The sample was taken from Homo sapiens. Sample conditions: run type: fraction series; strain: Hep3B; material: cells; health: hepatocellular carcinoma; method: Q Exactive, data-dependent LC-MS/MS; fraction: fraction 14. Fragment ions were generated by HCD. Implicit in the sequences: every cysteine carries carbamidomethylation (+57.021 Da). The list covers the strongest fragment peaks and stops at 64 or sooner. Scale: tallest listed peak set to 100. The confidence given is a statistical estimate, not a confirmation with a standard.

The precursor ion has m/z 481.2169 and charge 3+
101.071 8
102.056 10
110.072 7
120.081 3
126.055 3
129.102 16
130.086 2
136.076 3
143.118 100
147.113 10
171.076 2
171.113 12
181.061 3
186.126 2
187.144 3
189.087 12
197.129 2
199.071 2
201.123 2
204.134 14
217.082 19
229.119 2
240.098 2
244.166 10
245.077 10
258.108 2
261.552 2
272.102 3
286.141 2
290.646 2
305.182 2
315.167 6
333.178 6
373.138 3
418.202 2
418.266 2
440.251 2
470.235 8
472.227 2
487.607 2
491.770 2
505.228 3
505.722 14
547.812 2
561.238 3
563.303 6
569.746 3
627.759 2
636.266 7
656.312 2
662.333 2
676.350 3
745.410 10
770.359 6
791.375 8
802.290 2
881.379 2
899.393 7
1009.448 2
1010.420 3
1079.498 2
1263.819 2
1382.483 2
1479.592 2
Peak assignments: 143.118 -> a2, 217.082 -> internal DE-CO, 129.102 -> y1-H2O, 505.722 -> y8-NH3++, 204.134 -> y2, 171.113 -> b2, 147.113 -> y1, 102.056 -> imm(E), 245.077 -> internal DE, 101.071 -> imm(Q), 470.235 -> y4, 110.072 -> imm(H), 636.266 -> y10++, 899.393 -> y7, 333.178 -> y3, 770.359 -> y6, 315.167 -> y3-H2O, 569.746 -> y9-H2O++, 1010.420 -> y8-NH3, 505.228 -> y8-H2O++, 373.138 -> internal DEQ, 130.086 -> y1-NH3, 627.759 -> y10-NH3++, 656.312 -> y5, 258.108 -> internal EQ, 286.141 -> b3, 240.098 -> internal EQ-H2O, 881.379 -> y7-H2O, 186.126 -> y2-H2O, 1009.448 -> y8-H2O, 229.119 -> internal ID, 201.123 -> internal ID-CO
Rank 1: GIDEQENWHEGK
Match probability: 99%
Modifications: none; Precursor error: +1.3 ppm; Explained intensity: 73%; Protein: Cytosol aminopeptidase (LAP3, P28838); Residues: 107-118; Taxon: Homo sapiens; Residues whose order the peaks leave open: G1-I2, E4-Q5